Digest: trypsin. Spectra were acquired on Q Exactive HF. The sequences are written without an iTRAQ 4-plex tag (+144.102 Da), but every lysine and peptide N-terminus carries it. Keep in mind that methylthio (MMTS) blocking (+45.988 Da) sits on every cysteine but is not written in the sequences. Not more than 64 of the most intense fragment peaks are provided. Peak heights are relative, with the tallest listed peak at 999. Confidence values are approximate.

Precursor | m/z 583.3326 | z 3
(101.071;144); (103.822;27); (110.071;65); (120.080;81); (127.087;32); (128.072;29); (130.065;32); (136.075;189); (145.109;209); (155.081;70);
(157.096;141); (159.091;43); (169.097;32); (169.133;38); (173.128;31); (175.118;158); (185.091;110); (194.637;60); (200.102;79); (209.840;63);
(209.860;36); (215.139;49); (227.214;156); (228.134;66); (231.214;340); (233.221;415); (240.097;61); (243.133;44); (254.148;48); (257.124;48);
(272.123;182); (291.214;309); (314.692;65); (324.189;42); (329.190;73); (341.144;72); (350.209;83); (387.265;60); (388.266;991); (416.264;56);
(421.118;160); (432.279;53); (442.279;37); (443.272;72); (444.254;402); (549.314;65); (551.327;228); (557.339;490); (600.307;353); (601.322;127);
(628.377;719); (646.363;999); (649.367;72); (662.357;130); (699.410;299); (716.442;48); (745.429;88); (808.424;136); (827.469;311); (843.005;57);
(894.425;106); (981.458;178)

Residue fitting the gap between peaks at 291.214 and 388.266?
The spacing of 97.052 matches proline (P), whose residue mass is 97.053.

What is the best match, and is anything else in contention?
VAEIAAQLEQYPK
Reliability: very strong, 99%

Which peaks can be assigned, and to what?
291.214 y1, 388.266 y2, 194.637 y2(2+), 551.327 y3, 808.424 y5, 444.254 b3, 557.339 b4, 628.377 b5, 699.410 b6, 827.469 b7, 662.357 y4-NH3, 416.264 a3, 200.102 internal-AQ, 215.139 internal-EI-CO, 243.133 internal-EI, 101.071 imm. Q, 136.075 imm. Y, 145.109 cleaved tag